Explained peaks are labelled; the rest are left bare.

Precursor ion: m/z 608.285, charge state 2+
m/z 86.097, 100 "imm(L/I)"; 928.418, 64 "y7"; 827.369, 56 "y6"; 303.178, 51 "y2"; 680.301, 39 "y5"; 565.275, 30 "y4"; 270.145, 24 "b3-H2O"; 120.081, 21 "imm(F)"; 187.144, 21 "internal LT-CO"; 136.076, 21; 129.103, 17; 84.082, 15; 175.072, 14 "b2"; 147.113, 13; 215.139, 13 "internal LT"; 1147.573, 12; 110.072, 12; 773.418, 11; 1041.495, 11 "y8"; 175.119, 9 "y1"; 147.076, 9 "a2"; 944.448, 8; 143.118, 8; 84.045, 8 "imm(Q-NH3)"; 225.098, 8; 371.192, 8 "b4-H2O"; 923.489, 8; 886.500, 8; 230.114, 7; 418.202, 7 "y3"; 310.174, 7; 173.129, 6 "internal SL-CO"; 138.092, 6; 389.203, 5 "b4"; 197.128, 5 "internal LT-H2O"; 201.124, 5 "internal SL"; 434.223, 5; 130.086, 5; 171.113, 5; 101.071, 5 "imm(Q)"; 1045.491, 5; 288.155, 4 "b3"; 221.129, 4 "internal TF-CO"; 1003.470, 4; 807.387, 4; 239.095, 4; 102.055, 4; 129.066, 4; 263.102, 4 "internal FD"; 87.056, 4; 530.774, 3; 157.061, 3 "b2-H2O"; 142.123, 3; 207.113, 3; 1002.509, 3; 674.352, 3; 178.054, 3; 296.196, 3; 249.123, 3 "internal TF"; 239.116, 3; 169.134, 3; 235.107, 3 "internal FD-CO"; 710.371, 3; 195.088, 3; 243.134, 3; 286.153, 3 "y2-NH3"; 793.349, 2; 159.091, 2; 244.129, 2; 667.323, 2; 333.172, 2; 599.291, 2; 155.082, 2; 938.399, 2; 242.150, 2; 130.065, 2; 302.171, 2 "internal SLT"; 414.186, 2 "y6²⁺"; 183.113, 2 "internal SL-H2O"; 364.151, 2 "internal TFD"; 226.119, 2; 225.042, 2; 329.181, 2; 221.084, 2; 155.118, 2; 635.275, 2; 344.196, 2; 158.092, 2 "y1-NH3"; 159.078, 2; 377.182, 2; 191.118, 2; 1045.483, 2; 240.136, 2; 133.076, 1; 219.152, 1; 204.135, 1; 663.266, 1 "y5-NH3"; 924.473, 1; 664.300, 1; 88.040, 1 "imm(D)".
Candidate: SSLTFDFDQR
Reliability: near certain, 99%
Modifications: none
Chemical formula: C53H78N14O19
Calculated monoisotopic mass: 1214.5568 Da
Intensity explained: 65%
Backbone bonds with an ion: 8 of 9
Measured neutral mass: 1214.555 Da

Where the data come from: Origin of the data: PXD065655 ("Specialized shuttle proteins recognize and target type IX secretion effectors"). Organism(s): Flavobacterium johnsoniae. Conditions of this sample: strain: CJ1827 (streptomycin-resistant derivative of ATCC 17061); material: cell lysate; medium: Casitone Yeast Extract (CYE); extract: anti-GFP co-immunoprecipitation after DSSO cross-linking. Digestion was done with trypsin. MS used: Q Exactive Plus. Fragments with a clear isotope pattern were recalculated as singly charged ions.